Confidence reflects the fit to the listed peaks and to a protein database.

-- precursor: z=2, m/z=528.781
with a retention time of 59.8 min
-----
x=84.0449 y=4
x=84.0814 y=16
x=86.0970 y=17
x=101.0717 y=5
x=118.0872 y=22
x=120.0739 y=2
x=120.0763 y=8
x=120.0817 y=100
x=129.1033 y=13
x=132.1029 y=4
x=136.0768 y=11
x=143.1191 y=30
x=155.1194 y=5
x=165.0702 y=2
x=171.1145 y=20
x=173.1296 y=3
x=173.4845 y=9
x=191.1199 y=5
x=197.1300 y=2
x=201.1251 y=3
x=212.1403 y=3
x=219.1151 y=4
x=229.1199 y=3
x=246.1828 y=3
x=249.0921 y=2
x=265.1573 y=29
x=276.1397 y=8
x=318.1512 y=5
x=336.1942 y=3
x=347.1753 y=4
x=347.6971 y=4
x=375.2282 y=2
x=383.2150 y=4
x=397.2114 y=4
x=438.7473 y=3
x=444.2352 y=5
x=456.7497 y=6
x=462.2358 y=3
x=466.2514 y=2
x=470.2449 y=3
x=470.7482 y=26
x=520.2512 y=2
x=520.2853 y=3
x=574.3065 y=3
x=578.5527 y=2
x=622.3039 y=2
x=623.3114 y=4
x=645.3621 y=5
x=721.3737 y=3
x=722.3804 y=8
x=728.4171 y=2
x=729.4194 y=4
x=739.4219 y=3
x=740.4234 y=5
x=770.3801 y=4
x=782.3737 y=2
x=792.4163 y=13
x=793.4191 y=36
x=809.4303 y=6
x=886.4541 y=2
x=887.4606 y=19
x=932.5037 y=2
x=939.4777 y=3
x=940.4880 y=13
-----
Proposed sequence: AVM(ox)KQFAFV
Confidence in the match: 99%
Alternatives: n/a
Mods: oxidation on M3 | Chemical formula: C50H77N11O12S | Monoisotopic mass: 1055.5474 Da | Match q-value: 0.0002 | Protein match: RNA-binding protein 14 (RBM14, Q96PK6) | Protein positions: 32-40 | Observed mass: 1055.547 Da | Residues whose order the peaks leave open: A1-V2, K4-Q5
Interpreted peaks:
84.0449: imm Q-NH3
84.0814: imm K-NH3
101.0717: imm Q
118.0872: y1+
120.0817: imm F
143.1191: a2+
171.1145: b2+
191.1199: int. FA-CO
219.1151: int. FA
265.1573: y2+
276.1397: int. M(ox)K
318.1512: b3+
336.1942: y3+
347.1753: int. QFA
470.2449: b8++
574.3065: b5+
721.3737: b6+
728.4171: b7-CH4SO+
739.4219: y6+
792.4163: b7+
886.4541: y7+
939.4777: b8+

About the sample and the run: The sample was taken from Homo sapiens. Conditions of this sample: run type: fraction series; strain: SK-N-MC expressing HLA-A*02:01; material: cells; health: Ewing sarcoma; treatment: interferon gamma; dose: 100 IU/mL; time: 24 h; extract: HLA class I peptides (bb7.2 immunoprecipitation); fraction: 6. Data were acquired on peptides that had not been treated with a protease. Data were collected with HCD fragmentation on Orbitrap Fusion.